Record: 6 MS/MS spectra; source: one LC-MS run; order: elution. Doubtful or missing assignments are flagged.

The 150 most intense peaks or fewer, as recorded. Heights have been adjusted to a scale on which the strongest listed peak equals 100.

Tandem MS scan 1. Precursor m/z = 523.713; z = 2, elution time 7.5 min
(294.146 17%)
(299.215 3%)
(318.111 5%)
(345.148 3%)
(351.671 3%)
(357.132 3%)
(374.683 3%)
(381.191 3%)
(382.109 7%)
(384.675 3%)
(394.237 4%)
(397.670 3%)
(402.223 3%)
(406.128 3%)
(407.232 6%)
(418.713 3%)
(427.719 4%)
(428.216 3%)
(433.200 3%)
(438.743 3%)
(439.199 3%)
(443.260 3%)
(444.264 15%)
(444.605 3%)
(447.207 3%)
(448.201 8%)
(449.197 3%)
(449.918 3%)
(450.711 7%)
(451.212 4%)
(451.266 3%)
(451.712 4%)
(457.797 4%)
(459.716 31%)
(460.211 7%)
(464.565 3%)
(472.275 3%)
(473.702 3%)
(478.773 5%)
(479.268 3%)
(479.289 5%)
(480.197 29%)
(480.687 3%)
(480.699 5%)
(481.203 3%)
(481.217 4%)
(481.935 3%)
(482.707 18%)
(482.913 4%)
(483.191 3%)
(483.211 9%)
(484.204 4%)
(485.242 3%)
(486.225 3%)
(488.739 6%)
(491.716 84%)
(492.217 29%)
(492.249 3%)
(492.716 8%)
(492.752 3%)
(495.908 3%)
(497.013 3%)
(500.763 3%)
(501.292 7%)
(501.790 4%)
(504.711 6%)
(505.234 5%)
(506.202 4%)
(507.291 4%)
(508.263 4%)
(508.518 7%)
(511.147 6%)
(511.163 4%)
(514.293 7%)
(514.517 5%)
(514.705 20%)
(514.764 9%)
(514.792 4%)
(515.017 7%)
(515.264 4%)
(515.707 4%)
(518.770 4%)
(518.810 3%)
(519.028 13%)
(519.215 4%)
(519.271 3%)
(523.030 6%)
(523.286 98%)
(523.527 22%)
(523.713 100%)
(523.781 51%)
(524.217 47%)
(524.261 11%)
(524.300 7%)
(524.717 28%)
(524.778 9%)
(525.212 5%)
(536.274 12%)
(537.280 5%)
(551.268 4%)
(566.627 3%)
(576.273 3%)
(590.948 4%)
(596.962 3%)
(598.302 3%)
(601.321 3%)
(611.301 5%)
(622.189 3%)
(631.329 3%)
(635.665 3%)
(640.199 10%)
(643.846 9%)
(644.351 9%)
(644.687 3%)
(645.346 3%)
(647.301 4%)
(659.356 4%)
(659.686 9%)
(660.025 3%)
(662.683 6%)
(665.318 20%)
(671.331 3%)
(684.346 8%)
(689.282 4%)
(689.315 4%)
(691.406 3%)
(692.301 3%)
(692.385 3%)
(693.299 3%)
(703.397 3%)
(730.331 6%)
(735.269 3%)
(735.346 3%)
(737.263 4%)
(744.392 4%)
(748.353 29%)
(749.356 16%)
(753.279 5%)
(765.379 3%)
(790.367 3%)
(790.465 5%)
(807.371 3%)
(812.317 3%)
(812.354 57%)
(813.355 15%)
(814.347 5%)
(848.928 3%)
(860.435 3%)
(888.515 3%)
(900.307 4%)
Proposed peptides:
* SMM(+31.99)EEIM(+15.99)K | medium
* SM(+31.99)MEEIM(+15.99)K | very low
Protein: Fibrinogen gamma-B chain (FGG, P12799) | Residues: 112-119 | Organism: Bos taurus
Peak assignments (best match): [(294.146, "y2"), (382.109, "b3"), (407.232, "y3"), (448.201, "y7-CH4SO++"), (472.275, "y4-CH4SO"), (480.197, "y7++"), (480.699, "y7++ iso1"), (481.203, "y7++ iso2"), (491.716, "prec-CH4SO++"), (492.217, "prec-CH4SO++ iso1"), (492.716, "prec-CH4SO++ iso2"), (511.147, "b4"), (514.705, "prec-H2O++"), (523.713, "prec++"), (524.217, "prec++ iso1"), (524.717, "prec++ iso2"), (536.274, "y4"), (537.280, "y4 iso1"), (601.321, "y5-CH4SO"), (622.189, "b5-H2O"), (640.199, "b5"), (647.301, "y5-H2O"), (665.318, "y5"), (735.269, "b6-H2O"), (753.279, "b6"), (900.307, "b7")]

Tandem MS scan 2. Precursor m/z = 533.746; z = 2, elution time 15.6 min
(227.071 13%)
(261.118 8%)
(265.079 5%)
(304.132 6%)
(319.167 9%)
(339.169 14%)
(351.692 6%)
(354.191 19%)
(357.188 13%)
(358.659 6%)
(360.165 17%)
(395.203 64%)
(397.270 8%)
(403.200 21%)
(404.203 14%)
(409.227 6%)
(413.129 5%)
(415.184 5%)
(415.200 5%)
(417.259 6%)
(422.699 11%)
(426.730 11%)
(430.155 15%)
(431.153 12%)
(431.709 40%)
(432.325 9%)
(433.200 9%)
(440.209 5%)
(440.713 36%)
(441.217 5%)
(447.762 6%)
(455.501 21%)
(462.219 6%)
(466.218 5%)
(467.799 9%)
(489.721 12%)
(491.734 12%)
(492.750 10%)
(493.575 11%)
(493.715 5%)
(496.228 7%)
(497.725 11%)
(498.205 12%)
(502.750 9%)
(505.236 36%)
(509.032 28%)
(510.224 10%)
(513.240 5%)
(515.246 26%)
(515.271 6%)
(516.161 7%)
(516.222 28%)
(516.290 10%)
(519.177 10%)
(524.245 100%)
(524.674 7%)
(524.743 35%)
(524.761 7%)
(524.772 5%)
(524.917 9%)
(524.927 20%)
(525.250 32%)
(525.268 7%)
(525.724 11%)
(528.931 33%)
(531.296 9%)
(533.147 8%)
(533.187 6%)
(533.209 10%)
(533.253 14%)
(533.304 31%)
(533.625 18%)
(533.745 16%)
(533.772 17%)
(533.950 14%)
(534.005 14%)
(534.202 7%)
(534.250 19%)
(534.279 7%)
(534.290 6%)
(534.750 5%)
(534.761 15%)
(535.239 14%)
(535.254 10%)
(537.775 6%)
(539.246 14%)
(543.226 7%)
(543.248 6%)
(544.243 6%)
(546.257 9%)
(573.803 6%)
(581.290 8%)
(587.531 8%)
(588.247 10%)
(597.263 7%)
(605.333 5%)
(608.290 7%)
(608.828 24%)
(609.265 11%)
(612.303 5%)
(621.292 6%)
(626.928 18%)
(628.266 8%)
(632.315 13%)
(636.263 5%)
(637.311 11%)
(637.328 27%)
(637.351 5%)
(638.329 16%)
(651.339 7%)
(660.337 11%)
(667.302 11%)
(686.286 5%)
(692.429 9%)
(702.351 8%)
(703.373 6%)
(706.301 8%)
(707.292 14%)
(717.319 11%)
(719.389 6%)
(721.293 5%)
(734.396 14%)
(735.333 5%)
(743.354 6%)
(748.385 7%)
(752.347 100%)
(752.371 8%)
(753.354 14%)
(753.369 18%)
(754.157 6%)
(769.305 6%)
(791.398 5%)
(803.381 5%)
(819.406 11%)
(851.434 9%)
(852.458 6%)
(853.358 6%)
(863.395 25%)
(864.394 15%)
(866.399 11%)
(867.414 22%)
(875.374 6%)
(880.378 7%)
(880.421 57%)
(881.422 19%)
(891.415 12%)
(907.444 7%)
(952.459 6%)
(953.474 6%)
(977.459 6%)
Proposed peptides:
* GQ(+0.98)QDLEGYR | high
Cleavages seen: 6 of 8 | Order not fixed by the main ion series: G7-R9
Peak assignments: [(319.167, "y5++"), (395.203, "y3"), (413.129, "b4-NH3"), (415.184, "int. DLEG"), (430.155, "b4"), (431.709, "y7-H2O++"), (440.713, "y7++"), (441.217, "y7++ iso1"), (496.228, "y8-H2O++"), (505.236, "y8++"), (515.246, "a5"), (524.245, "y4"), (533.745, "prec++"), (543.248, "b5"), (637.328, "y5"), (638.329, "y5 iso1"), (735.333, "y6-NH3"), (752.347, "y6"), (753.354, "y6 iso1"), (863.395, "y7-NH3"), (864.394, "y7-NH3 iso1"), (880.421, "y7"), (881.422, "y7 iso1")]

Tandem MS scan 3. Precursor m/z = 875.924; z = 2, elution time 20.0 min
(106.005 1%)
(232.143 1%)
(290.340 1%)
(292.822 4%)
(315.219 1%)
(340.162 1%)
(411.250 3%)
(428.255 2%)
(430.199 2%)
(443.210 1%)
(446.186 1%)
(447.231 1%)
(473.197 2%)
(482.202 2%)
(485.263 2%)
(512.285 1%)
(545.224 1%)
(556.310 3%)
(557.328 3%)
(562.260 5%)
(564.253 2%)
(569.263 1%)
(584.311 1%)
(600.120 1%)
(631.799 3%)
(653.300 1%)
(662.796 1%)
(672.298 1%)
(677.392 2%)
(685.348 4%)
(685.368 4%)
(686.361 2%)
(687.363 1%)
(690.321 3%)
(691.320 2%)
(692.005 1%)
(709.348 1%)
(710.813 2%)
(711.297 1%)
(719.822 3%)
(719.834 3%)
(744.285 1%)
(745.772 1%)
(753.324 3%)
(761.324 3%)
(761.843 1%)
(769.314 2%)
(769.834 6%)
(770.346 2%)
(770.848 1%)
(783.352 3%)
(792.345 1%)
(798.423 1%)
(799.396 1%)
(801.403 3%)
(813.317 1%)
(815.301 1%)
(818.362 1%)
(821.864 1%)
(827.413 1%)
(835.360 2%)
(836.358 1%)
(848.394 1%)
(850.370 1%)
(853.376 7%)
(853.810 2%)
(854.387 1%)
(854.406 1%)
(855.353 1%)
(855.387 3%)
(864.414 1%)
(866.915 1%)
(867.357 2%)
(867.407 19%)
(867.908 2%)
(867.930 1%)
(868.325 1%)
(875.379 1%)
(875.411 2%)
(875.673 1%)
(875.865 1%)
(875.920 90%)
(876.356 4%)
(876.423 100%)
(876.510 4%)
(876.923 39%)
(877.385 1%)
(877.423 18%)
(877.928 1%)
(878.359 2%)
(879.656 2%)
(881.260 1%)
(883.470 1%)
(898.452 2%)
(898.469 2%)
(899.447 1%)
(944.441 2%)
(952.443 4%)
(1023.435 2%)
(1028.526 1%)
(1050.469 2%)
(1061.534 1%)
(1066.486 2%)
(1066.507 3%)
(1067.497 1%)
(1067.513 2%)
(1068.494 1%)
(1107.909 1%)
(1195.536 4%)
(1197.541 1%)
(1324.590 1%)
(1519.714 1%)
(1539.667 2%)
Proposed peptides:
* VITNQENVYQN(+0.98)NTGR | fairly high
Cleavages seen: 10 of 14 | Protein: Complement C1q subcomponent subunit A (C1QA, Q5E9E3) | Residues: 136-150 | Organism: Bos taurus | Order not fixed by the main ion series: V1-I2, T3-N4, N12-T13, G14-R15
Peak assignments: [(232.143, "y2"), (428.255, "b4"), (430.199, "y4-NH3"), (447.231, "y4"), (473.197, "int. TNQE"), (545.224, "y5-NH3"), (556.310, "b5"), (562.260, "y5"), (653.300, "y11-H2O++"), (672.298, "y6-H2O"), (685.348, "b6"), (690.321, "y6"), (710.813, "y12-NH3++"), (761.324, "y13-NH3++"), (769.834, "y13++"), (799.396, "b7"), (835.360, "y7-H2O"), (836.358, "y7-H2O iso1"), (853.376, "y7"), (854.387, "y7 iso1"), (866.915, "prec-H2O++"), (867.407, "prec-NH3++"), (867.908, "prec-NH3++ iso1"), (875.920, "prec++"), (876.423, "prec++ iso1"), (876.923, "prec++ iso2"), (877.423, "prec++ iso3"), (898.469, "b8"), (952.443, "y8"), (1061.534, "b9"), (1066.486, "y9"), (1067.497, "y9 iso1"), (1195.536, "y10"), (1519.714, "b13")]

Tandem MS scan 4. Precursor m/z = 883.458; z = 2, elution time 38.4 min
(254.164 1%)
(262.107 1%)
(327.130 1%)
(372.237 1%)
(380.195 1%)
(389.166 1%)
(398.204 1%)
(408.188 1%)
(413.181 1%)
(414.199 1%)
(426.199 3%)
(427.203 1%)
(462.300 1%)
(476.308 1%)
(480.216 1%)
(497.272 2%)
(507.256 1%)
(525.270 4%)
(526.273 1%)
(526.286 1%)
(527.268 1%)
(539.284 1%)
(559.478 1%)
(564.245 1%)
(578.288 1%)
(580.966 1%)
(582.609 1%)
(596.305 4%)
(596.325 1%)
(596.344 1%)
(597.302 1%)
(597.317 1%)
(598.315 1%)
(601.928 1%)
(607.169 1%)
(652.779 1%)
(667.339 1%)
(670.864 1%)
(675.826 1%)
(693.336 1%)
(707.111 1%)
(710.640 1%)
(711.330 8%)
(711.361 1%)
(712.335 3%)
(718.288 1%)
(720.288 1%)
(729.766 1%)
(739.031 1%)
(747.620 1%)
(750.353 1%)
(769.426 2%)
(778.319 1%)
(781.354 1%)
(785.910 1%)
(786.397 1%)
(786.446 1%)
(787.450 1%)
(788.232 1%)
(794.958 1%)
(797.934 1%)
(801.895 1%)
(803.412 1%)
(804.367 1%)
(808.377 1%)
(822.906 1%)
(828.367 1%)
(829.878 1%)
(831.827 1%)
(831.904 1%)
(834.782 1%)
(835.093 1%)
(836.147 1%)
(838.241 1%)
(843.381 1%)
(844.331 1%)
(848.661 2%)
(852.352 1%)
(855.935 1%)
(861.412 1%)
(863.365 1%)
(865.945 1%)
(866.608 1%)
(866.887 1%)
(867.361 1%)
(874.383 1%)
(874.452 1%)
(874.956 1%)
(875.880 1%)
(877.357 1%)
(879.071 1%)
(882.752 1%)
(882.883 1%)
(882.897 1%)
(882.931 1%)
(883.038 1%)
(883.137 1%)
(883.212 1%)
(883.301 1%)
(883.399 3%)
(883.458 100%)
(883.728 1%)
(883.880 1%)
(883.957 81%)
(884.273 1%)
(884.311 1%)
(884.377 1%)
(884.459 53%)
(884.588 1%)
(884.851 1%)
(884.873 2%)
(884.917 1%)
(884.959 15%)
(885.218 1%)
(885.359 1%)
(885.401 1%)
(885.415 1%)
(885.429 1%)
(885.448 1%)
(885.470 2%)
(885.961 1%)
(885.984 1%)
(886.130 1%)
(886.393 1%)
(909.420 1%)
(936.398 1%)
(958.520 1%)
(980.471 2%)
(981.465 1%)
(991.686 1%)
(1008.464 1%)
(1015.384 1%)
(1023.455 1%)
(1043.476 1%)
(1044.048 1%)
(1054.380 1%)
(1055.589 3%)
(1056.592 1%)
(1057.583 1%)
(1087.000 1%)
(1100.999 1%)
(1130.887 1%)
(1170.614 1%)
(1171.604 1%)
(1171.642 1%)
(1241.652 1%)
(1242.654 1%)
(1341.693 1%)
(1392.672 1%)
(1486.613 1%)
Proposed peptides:
* GDGPVVADPTAPNVTVTR | fairly high
Cleavages seen: 6 of 17 | Peptide ends: one end was not made by the enzyme | Order not fixed by the main ion series: G1-P4, P9-A11, P12-R18
Peak assignments: [(327.130, "b4"), (398.204, "a5"), (408.188, "b5-H2O"), (426.199, "b5"), (427.203, "b5 iso1"), (497.272, "a6"), (507.256, "b6-H2O"), (525.270, "b6"), (526.273, "b6 iso1"), (596.305, "b7"), (670.864, "y13++"), (711.330, "b8"), (712.335, "b8 iso1"), (769.426, "y7-NH3"), (786.446, "y7"), (787.450, "y7 iso1"), (874.452, "prec-H2O++"), (874.956, "prec-H2O++ iso1"), (883.458, "prec++"), (883.957, "prec++ iso1"), (980.471, "b11"), (1055.589, "y10"), (1056.592, "y10 iso1"), (1170.614, "y11"), (1241.652, "y12"), (1242.654, "y12 iso1")]

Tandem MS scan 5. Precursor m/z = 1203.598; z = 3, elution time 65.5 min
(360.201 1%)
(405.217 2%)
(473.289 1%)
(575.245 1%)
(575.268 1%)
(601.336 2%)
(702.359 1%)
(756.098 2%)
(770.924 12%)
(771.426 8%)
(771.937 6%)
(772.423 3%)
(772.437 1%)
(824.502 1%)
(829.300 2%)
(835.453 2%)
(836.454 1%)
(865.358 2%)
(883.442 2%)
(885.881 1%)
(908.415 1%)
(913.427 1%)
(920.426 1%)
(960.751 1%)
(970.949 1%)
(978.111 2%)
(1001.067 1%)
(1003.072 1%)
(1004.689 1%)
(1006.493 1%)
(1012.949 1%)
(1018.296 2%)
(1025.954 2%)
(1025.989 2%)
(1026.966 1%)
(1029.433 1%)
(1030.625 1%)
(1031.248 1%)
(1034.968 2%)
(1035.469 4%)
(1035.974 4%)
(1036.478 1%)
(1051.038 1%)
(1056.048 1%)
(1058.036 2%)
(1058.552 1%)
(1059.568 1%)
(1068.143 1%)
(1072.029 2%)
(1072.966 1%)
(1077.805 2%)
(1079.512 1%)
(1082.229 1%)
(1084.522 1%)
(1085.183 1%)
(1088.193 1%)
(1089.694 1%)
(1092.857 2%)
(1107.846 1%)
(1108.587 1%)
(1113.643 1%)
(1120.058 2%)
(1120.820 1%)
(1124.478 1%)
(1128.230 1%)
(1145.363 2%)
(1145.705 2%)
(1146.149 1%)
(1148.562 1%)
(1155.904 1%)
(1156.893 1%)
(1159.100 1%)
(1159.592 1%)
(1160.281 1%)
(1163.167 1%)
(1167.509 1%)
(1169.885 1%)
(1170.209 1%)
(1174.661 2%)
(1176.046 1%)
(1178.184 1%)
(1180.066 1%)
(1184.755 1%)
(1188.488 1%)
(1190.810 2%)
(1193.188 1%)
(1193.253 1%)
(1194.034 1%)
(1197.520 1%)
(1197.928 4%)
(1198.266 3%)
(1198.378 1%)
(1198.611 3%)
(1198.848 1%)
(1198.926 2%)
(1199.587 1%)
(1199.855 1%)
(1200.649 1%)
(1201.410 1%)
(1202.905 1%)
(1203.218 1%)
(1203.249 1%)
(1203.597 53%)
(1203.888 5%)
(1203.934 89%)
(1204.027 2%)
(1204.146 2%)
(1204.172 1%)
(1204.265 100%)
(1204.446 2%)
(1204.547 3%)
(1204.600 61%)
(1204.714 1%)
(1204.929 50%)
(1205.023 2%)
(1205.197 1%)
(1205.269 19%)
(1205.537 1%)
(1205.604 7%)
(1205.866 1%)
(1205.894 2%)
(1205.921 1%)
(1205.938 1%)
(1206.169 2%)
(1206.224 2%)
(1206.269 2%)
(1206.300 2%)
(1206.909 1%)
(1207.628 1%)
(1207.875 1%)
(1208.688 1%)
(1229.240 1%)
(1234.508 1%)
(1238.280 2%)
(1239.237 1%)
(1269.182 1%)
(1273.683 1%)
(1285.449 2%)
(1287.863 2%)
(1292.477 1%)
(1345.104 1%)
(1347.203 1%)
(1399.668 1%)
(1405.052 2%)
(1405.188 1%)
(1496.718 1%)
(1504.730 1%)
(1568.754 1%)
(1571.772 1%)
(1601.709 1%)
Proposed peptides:
* EVIQDSEDFKTTTPM(+15.99)TTQPPSPTFSLLQIGQR | medium
Peak assignments: [(360.201, "y3"), (473.289, "y4"), (601.336, "y5"), (770.924, "y14++"), (771.426, "y14++ iso1"), (920.426, "b16++"), (970.949, "b17++"), (1025.954, "b18-H2O++"), (1034.968, "b18++"), (1035.469, "b18++ iso1"), (1035.974, "b18++ iso2"), (1036.478, "b18++ iso3"), (1058.036, "y19++"), (1108.587, "y20++"), (1159.100, "y21++"), (1159.592, "y21++ iso1"), (1197.928, "prec-NH3+++"), (1198.266, "prec-NH3+++ iso1"), (1198.611, "prec-NH3+++ iso2"), (1203.597, "prec+++"), (1203.934, "prec+++ iso1"), (1273.683, "y23++"), (1347.203, "y24++"), (1504.730, "b27++"), (1568.754, "b28++")]

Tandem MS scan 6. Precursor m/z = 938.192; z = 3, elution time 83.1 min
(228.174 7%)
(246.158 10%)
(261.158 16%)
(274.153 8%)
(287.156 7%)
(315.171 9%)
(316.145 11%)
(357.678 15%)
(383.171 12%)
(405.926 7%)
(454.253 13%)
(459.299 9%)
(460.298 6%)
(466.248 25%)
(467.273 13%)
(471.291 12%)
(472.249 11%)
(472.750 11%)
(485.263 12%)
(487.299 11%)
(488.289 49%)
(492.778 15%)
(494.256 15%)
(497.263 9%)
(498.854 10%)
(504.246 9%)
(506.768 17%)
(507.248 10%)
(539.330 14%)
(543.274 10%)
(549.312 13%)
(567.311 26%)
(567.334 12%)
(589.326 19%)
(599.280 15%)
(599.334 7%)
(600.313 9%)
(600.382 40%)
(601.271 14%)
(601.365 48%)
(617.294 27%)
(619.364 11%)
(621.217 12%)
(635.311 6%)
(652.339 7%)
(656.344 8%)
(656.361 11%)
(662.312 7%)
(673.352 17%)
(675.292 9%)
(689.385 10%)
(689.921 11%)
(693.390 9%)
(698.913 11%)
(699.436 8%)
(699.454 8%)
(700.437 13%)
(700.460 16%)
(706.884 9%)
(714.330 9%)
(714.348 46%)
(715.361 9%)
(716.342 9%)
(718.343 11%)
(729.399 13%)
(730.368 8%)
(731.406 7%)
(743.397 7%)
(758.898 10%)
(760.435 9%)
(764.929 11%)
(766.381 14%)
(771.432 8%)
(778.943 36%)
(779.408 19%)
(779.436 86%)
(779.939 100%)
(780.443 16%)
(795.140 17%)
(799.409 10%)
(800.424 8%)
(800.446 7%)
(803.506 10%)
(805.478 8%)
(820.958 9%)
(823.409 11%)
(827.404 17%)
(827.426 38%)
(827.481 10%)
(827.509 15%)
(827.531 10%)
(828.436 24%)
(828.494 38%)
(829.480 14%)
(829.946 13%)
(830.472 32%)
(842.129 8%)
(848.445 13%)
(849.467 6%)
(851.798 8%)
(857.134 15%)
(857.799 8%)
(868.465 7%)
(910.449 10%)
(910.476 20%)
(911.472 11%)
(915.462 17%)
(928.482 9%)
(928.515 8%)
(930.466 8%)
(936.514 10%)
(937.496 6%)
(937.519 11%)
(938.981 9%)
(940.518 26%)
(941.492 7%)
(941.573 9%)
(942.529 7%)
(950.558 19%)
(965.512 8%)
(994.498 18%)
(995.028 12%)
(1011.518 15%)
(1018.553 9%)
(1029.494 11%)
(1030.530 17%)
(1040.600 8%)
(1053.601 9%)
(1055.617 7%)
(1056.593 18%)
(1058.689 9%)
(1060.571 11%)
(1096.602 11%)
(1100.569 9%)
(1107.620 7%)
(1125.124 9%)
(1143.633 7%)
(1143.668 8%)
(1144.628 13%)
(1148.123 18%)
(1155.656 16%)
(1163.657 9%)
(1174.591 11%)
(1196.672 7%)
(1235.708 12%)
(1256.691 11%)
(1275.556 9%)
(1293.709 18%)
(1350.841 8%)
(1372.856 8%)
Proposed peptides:
* IIPENPYILTTPGFLSDIQVIIQ(+0.98)AR | fairly high
Cleavages seen: 15 of 24 | Order not fixed by the main ion series: P3-N5, P6-Y7, P12-L15, I22-Q23, A24-R25
Peak assignments: [(246.158, "y2"), (471.291, "y8++"), (488.289, "y4"), (549.312, "b5-H2O"), (567.311, "b5"), (601.365, "y5"), (617.294, "int. PGFLSD"), (689.385, "int. PYILTT"), (693.390, "y12-H2O++"), (700.437, "y6"), (714.348, "int. PENPYI"), (779.436, "y14++"), (779.939, "y14++ iso1"), (780.443, "y14++ iso2"), (820.958, "y15-H2O++"), (827.426, "b7"), (828.494, "y7"), (829.946, "y15++"), (928.515, "y17-NH3++"), (940.518, "b8"), (941.573, "y8"), (1053.601, "b9"), (1056.593, "y9"), (1143.633, "y10"), (1293.709, "y23++")]

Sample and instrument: organism=Bos taurus. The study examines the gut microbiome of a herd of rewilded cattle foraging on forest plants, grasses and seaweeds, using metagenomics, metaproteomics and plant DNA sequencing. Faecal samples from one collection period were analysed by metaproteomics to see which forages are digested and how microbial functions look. Sample conditions: material: feces; setting: rewilded free-ranging herd, forest and coastal foraging; extract: microbial cell protein, in-gel tryptic digest. The digesting enzyme was trypsin. Measured on timsTOF Pro.